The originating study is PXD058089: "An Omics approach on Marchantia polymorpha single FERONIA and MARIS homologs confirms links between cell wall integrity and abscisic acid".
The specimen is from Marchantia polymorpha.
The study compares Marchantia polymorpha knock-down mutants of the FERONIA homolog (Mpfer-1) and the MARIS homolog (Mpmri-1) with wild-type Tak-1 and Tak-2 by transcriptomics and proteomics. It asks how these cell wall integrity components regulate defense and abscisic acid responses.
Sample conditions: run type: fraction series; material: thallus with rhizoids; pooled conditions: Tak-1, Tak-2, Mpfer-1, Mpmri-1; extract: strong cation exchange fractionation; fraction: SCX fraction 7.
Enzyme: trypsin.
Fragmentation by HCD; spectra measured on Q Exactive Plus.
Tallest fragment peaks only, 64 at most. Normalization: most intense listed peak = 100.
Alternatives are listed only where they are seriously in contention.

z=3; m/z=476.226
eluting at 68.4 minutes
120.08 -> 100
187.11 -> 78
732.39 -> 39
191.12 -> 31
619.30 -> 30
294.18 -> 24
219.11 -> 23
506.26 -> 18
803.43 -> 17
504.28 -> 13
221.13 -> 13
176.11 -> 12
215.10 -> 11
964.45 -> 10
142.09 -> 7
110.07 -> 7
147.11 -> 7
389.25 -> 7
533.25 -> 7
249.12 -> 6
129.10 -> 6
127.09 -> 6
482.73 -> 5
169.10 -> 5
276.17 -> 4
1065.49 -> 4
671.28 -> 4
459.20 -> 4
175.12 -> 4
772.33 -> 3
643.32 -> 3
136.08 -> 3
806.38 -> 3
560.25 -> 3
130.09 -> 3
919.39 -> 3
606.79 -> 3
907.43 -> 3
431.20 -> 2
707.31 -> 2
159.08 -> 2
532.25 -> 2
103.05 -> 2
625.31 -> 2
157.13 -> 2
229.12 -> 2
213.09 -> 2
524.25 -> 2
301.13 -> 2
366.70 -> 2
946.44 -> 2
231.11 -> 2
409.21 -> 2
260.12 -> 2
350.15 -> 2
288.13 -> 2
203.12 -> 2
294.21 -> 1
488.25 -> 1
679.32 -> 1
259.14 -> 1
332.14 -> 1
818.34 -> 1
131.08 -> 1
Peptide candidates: {"DVFTGTYHPDFK": "99%"}
Calculated monoisotopic mass: 1425.6565 Da
Share of listed intensity explained: 60%
Bond coverage: 10 of 11
Ions assigned:
- 110.07: immonium H
- 120.08: immonium F
- 129.10: y1-H2O
- 130.09: y1-NH3
- 131.08: internal TG-CO
- 136.08: immonium Y
- 147.11: y1
- 159.08: internal TG
- 187.11: a2
- 213.09: internal PD
- 215.10: b2
- 221.13: internal FT-CO
- 231.11: internal FT-H2O
- 249.12: internal FT
- 260.12: internal TGT
- 276.17: y2-H2O
- 294.18: y2
- 301.13: internal YH
- 350.15: internal HPD
- 409.21: y3
- 459.20: internal GTYH
- 482.73: y8++
- 488.25: y4-H2O
- 506.26: y4
- 524.25: y9-H2O++
- 533.25: y9++
- 606.79: y10++
- 625.31: y5-H2O
- 643.32: y5
- 806.38: y6
- 907.43: y7
- 946.44: y8-H2O
- 964.45: y8
- 1065.49: y9